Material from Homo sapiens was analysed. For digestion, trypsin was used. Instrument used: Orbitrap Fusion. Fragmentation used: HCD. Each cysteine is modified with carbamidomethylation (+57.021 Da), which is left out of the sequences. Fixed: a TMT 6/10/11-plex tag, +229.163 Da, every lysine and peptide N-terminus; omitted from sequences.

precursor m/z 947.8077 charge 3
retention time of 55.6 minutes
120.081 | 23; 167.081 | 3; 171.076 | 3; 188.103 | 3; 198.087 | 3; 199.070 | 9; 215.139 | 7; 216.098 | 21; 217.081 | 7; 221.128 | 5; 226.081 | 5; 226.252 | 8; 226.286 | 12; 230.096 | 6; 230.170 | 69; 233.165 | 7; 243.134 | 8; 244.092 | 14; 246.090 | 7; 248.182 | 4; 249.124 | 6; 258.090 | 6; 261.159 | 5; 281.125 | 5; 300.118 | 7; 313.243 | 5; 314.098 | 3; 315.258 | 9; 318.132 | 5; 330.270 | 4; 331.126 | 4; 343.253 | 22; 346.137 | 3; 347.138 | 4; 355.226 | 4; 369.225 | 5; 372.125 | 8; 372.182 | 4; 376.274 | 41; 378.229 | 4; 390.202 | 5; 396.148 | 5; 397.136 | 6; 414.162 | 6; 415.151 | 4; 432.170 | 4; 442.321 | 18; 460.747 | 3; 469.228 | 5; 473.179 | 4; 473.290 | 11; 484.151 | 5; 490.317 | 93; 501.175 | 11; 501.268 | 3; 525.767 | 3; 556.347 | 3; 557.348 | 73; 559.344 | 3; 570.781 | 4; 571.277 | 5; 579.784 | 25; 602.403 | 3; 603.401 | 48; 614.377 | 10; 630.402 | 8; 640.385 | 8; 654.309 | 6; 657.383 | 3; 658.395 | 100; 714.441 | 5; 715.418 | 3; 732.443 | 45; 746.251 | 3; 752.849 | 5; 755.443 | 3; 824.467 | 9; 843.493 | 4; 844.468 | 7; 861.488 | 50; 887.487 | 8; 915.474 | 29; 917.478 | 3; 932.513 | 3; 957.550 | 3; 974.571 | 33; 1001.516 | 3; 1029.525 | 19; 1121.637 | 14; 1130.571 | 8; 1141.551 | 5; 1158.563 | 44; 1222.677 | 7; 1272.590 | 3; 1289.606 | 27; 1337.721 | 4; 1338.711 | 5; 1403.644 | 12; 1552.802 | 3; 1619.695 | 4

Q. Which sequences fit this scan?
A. IVDTPCNEMNTDTFLEEINK (prob. 99%)

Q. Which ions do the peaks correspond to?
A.
658.40 b4
490.32 y2
557.35 b3
230.17 intact tag
861.49 y5
603.40 y3
732.44 y4
1158.56 b8
376.27 y1
974.57 y6
915.47 b6
1289.61 b9
120.08 immonium F
343.25 b1
216.10 NT internal
1029.53 b7
442.32 b2
1121.64 y7
244.09 NE internal
1403.64 b10
501.18 PCNE internal
473.29 y2-NH3
199.07 DT-H2O internal
315.26 a1
1130.57 a8
640.39 b4-H2O
887.49 a6
243.13 LE internal
630.40 a4
217.08 DT internal
215.14 LE-CO internal
1222.68 y8
246.09 MN internal
233.17 FL-CO internal
230.10 PC-CO internal
249.12 TF internal
258.09 PC internal
221.13 TF-CO internal
261.16 FL internal
226.08 NE-H2O internal
390.20 FLE internal
1337.72 y9
473.18 TPCN internal
432.17 NTDT internal
347.14 MNT internal
331.13 NTD internal
188.10 NT-CO internal
715.42 y4-NH3
957.55 y6-NH3
1552.80 y11
755.44 b5
198.09 NT-H2O internal

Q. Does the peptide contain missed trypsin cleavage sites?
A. Missed sites: 0.